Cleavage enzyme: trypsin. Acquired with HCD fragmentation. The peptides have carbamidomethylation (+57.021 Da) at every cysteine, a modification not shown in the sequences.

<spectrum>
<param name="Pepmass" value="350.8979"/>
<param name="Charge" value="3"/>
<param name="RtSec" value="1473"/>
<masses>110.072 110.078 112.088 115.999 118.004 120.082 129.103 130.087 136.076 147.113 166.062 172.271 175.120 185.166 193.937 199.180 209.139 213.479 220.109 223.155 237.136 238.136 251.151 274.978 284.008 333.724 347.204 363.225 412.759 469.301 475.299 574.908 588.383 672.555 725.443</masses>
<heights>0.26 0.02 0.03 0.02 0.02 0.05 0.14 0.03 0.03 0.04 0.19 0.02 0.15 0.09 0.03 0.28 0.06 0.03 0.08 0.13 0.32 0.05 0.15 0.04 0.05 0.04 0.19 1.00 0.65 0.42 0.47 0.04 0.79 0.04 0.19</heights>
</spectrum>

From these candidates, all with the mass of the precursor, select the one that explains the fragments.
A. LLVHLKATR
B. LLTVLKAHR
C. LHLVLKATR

Which one? A, LLVHLKATR. Counting the matched b and y ions gives 8 for A, 3 for B and 6 for C.

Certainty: 99%
Marked peaks:
imm. H 110.072
imm. R-NH3 112.088
y1 175.120
a2 199.180
internal VH-CO 209.139
internal HL-CO 223.155
internal VH 237.136
internal HL 251.151
y3 347.204
y6^2 363.225
y7^2 412.759
y8^2 469.301
y4 475.299
y5 588.383
y6 725.443